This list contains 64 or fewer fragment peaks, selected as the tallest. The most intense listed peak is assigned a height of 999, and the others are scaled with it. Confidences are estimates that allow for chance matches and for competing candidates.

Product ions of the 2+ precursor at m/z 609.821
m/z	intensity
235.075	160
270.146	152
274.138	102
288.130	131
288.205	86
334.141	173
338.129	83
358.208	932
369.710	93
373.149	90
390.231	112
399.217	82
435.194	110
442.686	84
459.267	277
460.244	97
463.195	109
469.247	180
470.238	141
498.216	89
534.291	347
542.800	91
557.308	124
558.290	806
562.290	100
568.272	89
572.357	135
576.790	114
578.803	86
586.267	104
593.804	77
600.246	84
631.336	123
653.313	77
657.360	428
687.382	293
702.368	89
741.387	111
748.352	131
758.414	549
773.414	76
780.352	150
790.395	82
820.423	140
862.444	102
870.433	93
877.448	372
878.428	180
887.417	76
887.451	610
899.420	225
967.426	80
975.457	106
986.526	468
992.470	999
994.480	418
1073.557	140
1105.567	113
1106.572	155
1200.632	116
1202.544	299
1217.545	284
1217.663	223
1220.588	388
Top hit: ILDGYVAEPGGK
Confidence: 99%
Elemental formula: C55H87N13O18 | Calculated monoisotopic mass: 1217.6292 Da | Cleavages seen: 7 of 11 | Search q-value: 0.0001 | Protein match: Imidazolonepropionase-related amidohydrolase (CCNA_00302, A0A0H3C5L3) | Taxon: Caulobacter vibrioides | Order not shown by the fragments: A7-E8, P9-K12
Matched peaks:
- 992.470: y10
- 358.208: y4
- 558.290: y6
- 657.360: y7
- 877.448: y9
- 534.291: a5
- 469.247: y5-H2O
- 1106.572: y11 iso1
- 820.423: y8
- 1105.567: y11
- 975.457: y10-NH3
- 562.290: b5

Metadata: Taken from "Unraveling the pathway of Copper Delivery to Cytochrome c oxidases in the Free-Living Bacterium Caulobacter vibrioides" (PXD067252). The specimen is from Caulobacter vibrioides NA1000. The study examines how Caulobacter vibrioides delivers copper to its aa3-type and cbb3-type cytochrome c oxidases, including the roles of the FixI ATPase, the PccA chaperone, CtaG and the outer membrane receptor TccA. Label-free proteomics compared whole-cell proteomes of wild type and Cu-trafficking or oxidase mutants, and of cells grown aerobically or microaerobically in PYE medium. Conditions of this sample: strain: NA1000; material: whole cells. The proteins had been digested by trypsin. Note that the instrument was timsTOF Pro.